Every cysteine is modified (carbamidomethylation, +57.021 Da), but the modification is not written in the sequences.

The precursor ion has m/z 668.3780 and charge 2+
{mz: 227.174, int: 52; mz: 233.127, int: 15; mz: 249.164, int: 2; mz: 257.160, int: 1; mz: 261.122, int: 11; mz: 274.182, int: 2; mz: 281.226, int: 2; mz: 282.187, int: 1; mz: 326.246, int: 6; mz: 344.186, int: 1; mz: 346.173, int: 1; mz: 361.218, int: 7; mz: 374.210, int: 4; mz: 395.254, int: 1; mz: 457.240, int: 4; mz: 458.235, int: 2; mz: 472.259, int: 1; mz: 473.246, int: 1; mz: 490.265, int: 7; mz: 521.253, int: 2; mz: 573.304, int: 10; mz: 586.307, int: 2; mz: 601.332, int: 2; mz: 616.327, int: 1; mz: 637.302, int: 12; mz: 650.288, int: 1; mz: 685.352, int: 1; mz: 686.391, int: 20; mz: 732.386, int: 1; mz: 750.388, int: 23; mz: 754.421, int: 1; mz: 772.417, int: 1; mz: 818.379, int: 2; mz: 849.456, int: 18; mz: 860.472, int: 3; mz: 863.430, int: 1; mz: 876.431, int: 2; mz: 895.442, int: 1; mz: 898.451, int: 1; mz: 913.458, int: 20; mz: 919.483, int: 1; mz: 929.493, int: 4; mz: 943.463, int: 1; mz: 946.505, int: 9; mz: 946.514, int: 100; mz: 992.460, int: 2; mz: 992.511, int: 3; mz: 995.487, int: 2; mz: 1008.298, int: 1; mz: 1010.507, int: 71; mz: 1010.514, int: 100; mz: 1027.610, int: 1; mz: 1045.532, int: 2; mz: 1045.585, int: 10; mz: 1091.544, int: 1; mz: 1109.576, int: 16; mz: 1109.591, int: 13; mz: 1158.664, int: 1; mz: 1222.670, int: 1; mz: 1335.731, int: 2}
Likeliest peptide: LLVPYLM[Oxidation]ESVR
Confidence in the match: 0.99
Also possible: none close
Modified residues: oxidation on M7
Chemical formula: C61H102N14O17S
Monoisotopic mass: 1334.7268 Da
Matched intensity: 48%
Taxon: Xenopus laevis
Observed mass: 1334.741 Da
Order not fixed by the main ion series: S9-R11
Fragment assignments:
y8 1010.507
b2 227.174
y6 750.388
y6-CH4SO 686.391
y7 913.458
y7-CH4SO 849.456
y9 1109.576
y5 637.302
y5-CH4SO 573.304
y8-CH4SO 946.505
y3 361.218
y4 490.265
b3 326.246
int. PYL 374.210
y7-H2O 895.442
int. PYLM[Oxidation]E 650.288
y4-NH3 473.246
y6-H2O 732.386
y2-NH3 257.160
y4-H2O 472.259
y10 1222.670
y10-CH4SO 1158.664

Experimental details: The sample was prepared from Xenopus laevis. Recorded for this sample: material: chromatin immunoprecipitate from sperm nuclei replicated in egg extract; extract: formaldehyde cross-linked chromatin immunoprecipitation, in-gel tryptic digest. The digestion used trypsin. Tandem mass spectra were obtained on TripleTOF 4600.